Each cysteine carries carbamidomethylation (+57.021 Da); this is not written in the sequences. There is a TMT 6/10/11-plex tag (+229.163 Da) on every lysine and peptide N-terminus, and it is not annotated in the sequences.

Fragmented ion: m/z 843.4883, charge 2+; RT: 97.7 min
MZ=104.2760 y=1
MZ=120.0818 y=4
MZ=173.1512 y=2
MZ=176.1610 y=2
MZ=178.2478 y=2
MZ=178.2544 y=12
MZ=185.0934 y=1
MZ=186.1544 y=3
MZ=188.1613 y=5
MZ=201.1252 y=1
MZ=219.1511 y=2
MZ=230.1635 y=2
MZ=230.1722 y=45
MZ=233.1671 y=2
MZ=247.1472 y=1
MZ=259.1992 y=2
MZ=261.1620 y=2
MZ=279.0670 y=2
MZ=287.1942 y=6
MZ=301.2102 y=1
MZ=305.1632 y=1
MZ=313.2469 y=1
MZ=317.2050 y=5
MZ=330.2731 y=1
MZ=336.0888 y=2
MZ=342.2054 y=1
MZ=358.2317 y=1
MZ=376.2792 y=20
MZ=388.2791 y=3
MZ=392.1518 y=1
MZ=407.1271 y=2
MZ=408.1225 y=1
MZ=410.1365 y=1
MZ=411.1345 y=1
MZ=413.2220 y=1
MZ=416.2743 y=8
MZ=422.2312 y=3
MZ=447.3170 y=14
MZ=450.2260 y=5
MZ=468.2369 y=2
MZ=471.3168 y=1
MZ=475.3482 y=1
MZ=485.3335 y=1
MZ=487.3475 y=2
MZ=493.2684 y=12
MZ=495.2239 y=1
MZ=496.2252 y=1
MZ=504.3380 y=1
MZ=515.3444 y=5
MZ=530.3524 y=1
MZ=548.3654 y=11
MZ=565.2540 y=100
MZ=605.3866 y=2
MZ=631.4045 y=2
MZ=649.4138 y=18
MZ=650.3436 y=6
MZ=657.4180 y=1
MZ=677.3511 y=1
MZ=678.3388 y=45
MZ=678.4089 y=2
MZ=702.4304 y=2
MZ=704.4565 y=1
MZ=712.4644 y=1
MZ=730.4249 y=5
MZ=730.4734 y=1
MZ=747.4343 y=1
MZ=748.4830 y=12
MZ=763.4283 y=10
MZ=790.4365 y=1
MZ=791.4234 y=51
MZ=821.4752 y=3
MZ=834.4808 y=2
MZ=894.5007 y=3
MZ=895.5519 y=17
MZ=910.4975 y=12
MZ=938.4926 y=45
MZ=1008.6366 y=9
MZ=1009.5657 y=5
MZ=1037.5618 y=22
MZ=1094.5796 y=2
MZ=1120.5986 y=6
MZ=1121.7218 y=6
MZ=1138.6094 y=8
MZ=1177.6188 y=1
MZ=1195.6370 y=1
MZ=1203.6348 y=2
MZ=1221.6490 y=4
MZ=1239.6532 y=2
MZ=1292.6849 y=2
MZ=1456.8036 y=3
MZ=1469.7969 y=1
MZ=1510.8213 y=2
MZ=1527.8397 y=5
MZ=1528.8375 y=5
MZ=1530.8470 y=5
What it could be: {"GM[Dioxidation]DIIFVTTAK": "90%"}
Formula: C70[13C]8H130N14[15N]2O22S; Precursor mass error: +8.6 ppm; Explained intensity: 78%; Bond coverage: 10 of 10; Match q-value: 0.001; Source protein: Large ribosomal subunit protein uL5 (rplE, B8G1X8); Protein positions: 151-161; Protein's organism: Desulfitobacterium hafniense
Ion assignments:
- immonium F, 120.0818
- VT internal, 201.1252
- FV-CO internal, 219.1511
- intact tag, 230.1722
- IF-CO internal, 233.1671
- FV internal, 247.1472
- a1, 259.1992
- IF internal, 261.1620
- M[Dioxidation]D internal, 279.0670
- b1, 287.1942
- DII internal, 342.2054
- y1, 376.2792
- M[Dioxidation]DI internal, 392.1518
- a2, 422.2312
- y2, 447.3170
- b2, 450.2260
- y3-H2O, 530.3524
- y3, 548.3654
- b3, 565.2540
- y4-H2O, 631.4045
- y4, 649.4138
- a4, 650.3436
- b4, 678.3388
- y5-H2O, 730.4734
- y5, 748.4830
- a5, 763.4283
- b5, 791.4234
- prec-H2O 2+, 834.4808
- y6, 895.5519
- a6, 910.4975
- b6, 938.4926
- y7, 1008.6366
- a7, 1009.5657
- b7, 1037.5618
- b8-H2O, 1120.5986
- y8, 1121.7218
- b8, 1138.6094
- b9-H2O, 1221.6490
- b9, 1239.6532
- b10-H2O, 1292.6849

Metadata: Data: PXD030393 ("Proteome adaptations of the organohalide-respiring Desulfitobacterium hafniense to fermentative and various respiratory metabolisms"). Organism(s): Desulfitobacterium hafniense DCB-2. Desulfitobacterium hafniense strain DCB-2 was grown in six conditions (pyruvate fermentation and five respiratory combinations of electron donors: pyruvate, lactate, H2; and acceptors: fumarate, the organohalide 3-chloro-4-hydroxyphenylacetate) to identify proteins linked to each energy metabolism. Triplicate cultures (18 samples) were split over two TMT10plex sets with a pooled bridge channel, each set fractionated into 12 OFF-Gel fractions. Digestion of the proteins employed trypsin. Spectra from Orbitrap Fusion Lumos, fragmentation method HCD.